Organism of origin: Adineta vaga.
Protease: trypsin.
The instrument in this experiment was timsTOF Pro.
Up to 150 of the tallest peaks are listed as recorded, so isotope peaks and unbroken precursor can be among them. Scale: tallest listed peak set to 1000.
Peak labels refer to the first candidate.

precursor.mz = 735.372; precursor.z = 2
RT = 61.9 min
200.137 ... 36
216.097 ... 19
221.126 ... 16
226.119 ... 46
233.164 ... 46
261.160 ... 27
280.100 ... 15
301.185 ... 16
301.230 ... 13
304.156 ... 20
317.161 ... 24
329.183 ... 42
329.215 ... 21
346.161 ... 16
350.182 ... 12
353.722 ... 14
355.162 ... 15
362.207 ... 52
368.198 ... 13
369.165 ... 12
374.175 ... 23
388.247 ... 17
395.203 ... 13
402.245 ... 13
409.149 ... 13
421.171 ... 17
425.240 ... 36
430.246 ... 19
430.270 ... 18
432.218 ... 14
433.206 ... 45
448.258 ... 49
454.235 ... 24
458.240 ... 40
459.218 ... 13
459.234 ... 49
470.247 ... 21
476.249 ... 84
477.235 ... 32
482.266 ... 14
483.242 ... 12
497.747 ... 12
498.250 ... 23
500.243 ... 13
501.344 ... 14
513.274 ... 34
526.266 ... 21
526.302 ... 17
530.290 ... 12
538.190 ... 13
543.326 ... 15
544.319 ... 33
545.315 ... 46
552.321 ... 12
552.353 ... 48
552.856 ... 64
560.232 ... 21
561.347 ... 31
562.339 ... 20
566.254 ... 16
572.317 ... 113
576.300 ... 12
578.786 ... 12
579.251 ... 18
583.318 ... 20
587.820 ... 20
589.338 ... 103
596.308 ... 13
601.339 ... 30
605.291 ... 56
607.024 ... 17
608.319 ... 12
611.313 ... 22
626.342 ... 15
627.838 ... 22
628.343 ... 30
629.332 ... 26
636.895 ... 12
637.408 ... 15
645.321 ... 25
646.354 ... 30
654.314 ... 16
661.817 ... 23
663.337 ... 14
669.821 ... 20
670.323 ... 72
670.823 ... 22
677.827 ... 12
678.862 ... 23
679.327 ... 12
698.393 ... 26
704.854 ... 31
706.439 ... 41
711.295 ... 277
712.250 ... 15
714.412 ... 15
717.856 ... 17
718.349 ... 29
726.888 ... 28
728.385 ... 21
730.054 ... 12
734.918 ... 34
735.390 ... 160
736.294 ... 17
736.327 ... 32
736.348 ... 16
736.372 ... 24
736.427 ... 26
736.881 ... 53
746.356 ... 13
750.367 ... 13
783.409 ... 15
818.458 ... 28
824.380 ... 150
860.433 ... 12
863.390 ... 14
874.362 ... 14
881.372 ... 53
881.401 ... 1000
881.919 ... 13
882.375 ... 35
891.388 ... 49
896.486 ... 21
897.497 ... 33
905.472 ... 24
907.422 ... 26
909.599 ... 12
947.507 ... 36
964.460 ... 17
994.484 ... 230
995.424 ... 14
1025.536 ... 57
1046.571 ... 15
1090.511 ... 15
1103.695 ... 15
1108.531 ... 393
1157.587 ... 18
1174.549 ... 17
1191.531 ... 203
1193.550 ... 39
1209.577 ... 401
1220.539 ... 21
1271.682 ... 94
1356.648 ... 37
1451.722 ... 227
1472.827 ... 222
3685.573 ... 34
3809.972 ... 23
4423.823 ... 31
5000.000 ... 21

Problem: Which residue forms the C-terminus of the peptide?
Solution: R (arginine).

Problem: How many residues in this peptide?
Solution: 12 amino acid residues.

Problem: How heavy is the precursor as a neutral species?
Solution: The value is 1468.729 Da, the product of (m/z − 1.00728) and 2.

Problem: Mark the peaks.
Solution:
y3 +EER	433.206
y5 +DY	711.295
y6 +L	824.380
y7 +G	881.401
y8 +L	994.484
y8^2	497.747
y9 +N	1108.531
y10 +T	1209.577
y10^2	605.291
y11 +F	1356.648
b2 +IF	261.160
b3 +T	362.207
b4 +N	476.249
b5 +L	589.338
b6 +G	646.354
y7-H2O	863.390
y9-H2O	1090.511
y11-H2O^2	669.821
b4-H2O	458.240
b4-NH3	459.218
b6-H2O	628.343
b6-NH3	629.332
a2	233.164
a4	448.258
int. TN	216.097
int. TNL	329.183

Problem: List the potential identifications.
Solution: IFTNLGLDYEER
Reliability: almost certain

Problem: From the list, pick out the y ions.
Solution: y3, y5, y6, y7, y8, y9, y10 and y11.